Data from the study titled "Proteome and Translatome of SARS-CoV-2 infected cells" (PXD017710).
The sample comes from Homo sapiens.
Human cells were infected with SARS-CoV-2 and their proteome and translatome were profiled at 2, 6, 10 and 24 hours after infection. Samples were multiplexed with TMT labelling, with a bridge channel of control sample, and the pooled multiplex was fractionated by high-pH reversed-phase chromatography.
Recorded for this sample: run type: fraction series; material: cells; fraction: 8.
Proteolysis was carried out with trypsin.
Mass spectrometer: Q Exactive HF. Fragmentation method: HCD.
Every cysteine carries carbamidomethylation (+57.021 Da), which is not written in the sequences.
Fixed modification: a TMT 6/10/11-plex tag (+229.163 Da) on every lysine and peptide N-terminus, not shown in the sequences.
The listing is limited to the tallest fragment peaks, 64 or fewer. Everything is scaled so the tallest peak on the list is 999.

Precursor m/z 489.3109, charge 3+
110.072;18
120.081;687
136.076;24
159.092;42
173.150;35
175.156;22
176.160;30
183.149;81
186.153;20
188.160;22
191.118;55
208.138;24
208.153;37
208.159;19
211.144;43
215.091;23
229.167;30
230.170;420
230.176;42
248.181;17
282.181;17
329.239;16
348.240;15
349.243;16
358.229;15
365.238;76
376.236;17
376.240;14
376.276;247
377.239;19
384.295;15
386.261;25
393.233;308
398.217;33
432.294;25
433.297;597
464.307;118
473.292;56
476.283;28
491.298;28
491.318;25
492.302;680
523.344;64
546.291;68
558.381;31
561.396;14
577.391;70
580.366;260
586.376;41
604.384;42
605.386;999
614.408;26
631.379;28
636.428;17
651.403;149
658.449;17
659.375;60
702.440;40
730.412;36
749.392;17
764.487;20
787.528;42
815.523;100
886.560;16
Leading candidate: YVLPLAFGK
Confidence: secure
Modified residues: only the fixed ones
Formula: C67[13C]8H118N12[15N]2O15
Calculated mass: 1464.9110 Da
Mass error: -0.1 ppm
Explained intensity: 80%
Cleavages seen: 8 of 8
Source protein: Solute carrier family 35 member E1 (SLC35E1, Q96K37)
Order taken from the database: none
Annotation:
110.072;18 [n/a]
120.081;687 [F immonium]
136.076;24 [Y immonium]
159.092;42 [n/a]
173.150;35 [n/a]
175.156;22 [n/a]
176.160;30 [n/a]
183.149;81 [int(LP-CO)]
186.153;20 [n/a]
188.160;22 [n/a]
191.118;55 [n/a]
208.138;24 [n/a]
208.153;37 [n/a]
208.159;19 [n/a]
211.144;43 [int(LP)]
215.091;23 [n/a]
229.167;30 [n/a]
230.170;420 [tag ion]
230.176;42 [n/a]
248.181;17 [n/a]
282.181;17 [int(PLA)]
329.239;16 [n/a]
348.240;15 [n/a]
349.243;16 [n/a]
358.229;15 [n/a]
365.238;76 [a1]
376.236;17 [n/a]
376.240;14 [n/a]
376.276;247 [y1]
377.239;19 [n/a]
384.295;15 [n/a]
386.261;25 [n/a]
393.233;308 [b1]
398.217;33 [n/a]
432.294;25 [n/a]
433.297;597 [y2]
464.307;118 [a2]
473.292;56 [n/a]
476.283;28 [n/a]
491.298;28 [n/a]
491.318;25 [n/a]
492.302;680 [b2]
523.344;64 [n/a]
546.291;68 [n/a]
558.381;31 [n/a]
561.396;14 [n/a]
577.391;70 [a3]
580.366;260 [y3]
586.376;41 [n/a]
604.384;42 [n/a]
605.386;999 [b3]
614.408;26 [n/a]
631.379;28 [n/a]
636.428;17 [n/a]
651.403;149 [y4]
658.449;17 [n/a]
659.375;60 [n/a]
702.440;40 [b4]
730.412;36 [n/a]
749.392;17 [n/a]
764.487;20 [y5]
787.528;42 [a5]
815.523;100 [b5]
886.560;16 [b6]